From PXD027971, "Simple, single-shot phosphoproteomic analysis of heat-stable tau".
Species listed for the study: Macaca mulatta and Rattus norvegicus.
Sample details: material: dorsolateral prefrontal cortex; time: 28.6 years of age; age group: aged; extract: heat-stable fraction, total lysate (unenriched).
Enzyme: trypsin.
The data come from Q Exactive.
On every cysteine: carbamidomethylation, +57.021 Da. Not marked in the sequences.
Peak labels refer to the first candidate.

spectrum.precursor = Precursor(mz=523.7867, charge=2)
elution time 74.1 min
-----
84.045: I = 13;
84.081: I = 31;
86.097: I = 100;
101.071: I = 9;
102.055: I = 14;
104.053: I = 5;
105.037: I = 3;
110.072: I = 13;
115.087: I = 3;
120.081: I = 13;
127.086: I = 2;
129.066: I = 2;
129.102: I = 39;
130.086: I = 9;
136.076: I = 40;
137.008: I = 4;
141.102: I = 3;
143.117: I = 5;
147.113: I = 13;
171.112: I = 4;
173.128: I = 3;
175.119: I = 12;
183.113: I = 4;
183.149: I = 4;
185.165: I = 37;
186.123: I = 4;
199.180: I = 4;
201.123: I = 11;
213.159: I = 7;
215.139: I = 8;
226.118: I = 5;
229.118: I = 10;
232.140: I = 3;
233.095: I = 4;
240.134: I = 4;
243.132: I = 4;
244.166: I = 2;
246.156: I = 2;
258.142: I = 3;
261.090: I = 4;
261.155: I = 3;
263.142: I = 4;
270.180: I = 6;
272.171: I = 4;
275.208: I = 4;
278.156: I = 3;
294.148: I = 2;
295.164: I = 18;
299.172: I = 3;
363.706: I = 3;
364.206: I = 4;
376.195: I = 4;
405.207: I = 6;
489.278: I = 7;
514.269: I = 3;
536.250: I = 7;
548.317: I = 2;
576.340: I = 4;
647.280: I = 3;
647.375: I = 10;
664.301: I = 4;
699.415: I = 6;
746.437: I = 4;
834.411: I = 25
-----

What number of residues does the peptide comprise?
The peptide has 10 residues.

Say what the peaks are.
y1: 147.113
y2: 261.155
y4: 405.207
y5: 536.250
y6: 664.301
y8: 834.411
b2: 213.159
b3: 270.180
y1-H2O: 129.102
y1-NH3: 130.086
y6-NH3: 647.280
a2: 185.165
internal GLQ: 299.172
Imm-Q-NH3: 84.045
Imm-K-NH3: 84.081
Imm-L/I: 86.097
Imm-Q: 101.071
Imm-M: 104.053

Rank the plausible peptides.
VIGLQMGSNK (confidence 0.99)

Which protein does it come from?
Transgelin-3 (Tagln3, P37805, Rattus norvegicus), residues 173 to 182 (shared; other genes: 2).

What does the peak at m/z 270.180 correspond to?
The peak at m/z 270.180 is the ion b3, which here means the first 3 residues (VIG), charge 1+.

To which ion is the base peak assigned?
The peak at m/z 86.097 is Imm-L/I: the immonium ion of leucine or isoleucine.